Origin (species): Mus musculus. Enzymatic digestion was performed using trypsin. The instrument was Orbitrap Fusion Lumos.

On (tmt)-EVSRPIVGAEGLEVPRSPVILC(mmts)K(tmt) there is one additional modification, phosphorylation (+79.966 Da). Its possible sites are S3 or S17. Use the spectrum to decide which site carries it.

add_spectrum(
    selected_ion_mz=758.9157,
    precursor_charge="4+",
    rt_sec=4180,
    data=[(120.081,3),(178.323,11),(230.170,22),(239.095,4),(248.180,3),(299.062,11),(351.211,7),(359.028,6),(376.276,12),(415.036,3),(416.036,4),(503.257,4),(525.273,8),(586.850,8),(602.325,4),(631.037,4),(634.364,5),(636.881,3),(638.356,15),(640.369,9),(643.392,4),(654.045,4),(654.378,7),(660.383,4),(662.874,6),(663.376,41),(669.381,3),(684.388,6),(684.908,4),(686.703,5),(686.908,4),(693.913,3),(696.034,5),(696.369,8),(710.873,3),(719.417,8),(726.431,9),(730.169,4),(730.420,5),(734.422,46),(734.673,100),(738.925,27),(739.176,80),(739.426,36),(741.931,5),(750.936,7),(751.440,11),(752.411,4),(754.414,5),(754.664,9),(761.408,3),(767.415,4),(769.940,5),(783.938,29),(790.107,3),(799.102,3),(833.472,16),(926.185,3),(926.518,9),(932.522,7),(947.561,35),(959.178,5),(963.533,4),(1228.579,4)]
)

S17, not S3, is consistent with b16^3+ at 640.369, b12^2+ at 719.417 and b13^2+ at 783.938. (tmt)-EVSRPIVGAEGLEVPRS(ph)PVILC(mmts)K(tmt), with S17 as the site.

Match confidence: near certain
Matched peaks: [(230.170, "cleaved tag"), (351.211, "b4^2+"), (376.276, "y1"), (525.273, "y2"), (586.850, "y8-H3PO4^2+"), (634.364, "b10^2+"), (638.356, "y3"), (640.369, "b16^3+"), (662.874, "b11^2+"), (684.388, "b4-NH3"), (684.908, "y10-H3PO4^2+"), (696.034, "b17^3+"), (696.369, "b17^3+ isotope"), (719.417, "b12^2+"), (734.422, "precursor-H3PO4^4+"), (734.673, "precursor-H3PO4^4+ isotope"), (751.440, "y4"), (754.414, "precursor-H2O^4+"), (754.664, "precursor-NH3^4+"), (761.408, "b19^3+"), (783.938, "b13^2+"), (799.102, "b20^3+"), (833.472, "b14^2+"), (947.561, "y6")]